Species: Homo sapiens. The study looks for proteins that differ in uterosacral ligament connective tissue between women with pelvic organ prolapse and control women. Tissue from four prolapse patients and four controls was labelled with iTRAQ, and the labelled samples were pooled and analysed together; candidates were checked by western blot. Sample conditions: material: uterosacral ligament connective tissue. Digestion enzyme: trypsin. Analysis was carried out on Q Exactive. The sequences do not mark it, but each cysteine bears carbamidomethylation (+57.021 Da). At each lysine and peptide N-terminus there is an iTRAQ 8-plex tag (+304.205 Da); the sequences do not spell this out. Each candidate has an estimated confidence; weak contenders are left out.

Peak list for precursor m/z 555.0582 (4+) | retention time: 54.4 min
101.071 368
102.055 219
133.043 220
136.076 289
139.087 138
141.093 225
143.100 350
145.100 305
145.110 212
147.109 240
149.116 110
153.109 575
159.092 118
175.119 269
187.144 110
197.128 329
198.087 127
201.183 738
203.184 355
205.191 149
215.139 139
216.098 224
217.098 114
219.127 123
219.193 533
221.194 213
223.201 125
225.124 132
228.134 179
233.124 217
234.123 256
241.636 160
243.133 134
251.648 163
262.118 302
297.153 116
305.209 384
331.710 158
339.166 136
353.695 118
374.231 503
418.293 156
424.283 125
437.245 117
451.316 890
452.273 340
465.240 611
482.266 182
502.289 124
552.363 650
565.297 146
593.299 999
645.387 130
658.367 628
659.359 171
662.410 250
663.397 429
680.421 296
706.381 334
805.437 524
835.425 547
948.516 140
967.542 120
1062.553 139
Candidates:
- CQLEINFNTLQTK	0.99
Modifications: only the fixed ones | Chemical formula: C83[13C]14H161N25[15N]2O29S | Explained intensity: 38% | Bonds covered: 9 of 12
Ion assignments: immonium Q (101.071); immonium E (102.055); immonium C(cam) (133.043); cleaved tag (305.209); y3-H2O^2 (331.710); a1 (437.245); y1 (451.316); b1 (465.240); y2 (552.363); b2 (593.299); y3-H2O (662.410); y3-NH3 (663.397); y3 (680.421); b3 (706.381); b4 (835.425); b5 (948.516); b6 (1062.553)